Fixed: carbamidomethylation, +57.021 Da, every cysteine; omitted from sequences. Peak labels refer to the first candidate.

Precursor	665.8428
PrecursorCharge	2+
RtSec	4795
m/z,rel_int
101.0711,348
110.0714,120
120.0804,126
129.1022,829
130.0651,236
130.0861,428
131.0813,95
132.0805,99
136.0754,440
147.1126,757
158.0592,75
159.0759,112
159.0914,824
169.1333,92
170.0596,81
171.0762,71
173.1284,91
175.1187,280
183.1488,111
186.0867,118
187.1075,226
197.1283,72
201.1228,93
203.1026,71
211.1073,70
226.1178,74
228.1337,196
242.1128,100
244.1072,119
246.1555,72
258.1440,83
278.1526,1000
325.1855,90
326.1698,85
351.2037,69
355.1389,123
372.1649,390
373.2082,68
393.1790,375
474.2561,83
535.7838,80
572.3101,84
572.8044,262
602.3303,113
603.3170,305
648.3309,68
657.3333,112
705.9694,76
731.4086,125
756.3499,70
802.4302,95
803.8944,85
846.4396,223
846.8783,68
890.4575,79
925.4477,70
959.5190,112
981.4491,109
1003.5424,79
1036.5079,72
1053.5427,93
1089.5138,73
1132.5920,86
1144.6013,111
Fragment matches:
| m/z | ion |
|---|---|
| 147.1126 | y1 +K |
| 278.1526 | y2 +M |
| 393.1790 | y3 +D |
| 603.3170 | y5 +PI |
| 731.4086 | y6 +K |
| 846.4396 | y7 +D |
| 959.5190 | y8 +I |
| 1144.6013 | y10 +GQ |
| 572.8044 | y10^2 |
| 244.1072 | b2 +WG |
| 372.1649 | b3 +Q |
| 1053.5427 | b9 |
| 129.1022 | y1-H2O |
| 130.0861 | y1-NH3 |
| 535.7838 | y9-NH3^2 |
| 355.1389 | b3-NH3 |
| 1036.5079 | b9-NH3 |
| 657.3333 | prec-NH3^2 |
| 186.0867 | internal-GQ |
| 326.1698 | internal-PID |
| 101.0711 | Q immonium |
| 159.0914 | W immonium |
First choice: WGQIDKPIDMK, probability 0.99
Modified residues: none; Chemical formula: C60H95N15O17S; Precursor mass error: -3.0 ppm; Share of listed intensity explained: 60%; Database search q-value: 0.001

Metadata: The sample: organism: microbial mat metagenome (Epsilon- and Gammaproteobacteria); material: filamentous microbial biofilm; setting: shallow-water marine gas vent, about 3 m depth; extract: total protein, Laemmli buffer and urea, in-gel trypsin digest; method: label-free nanoLC-MS/MS, C18, Q Exactive HF, data-dependent acquisition. Enzyme used for proteolysis: trypsin.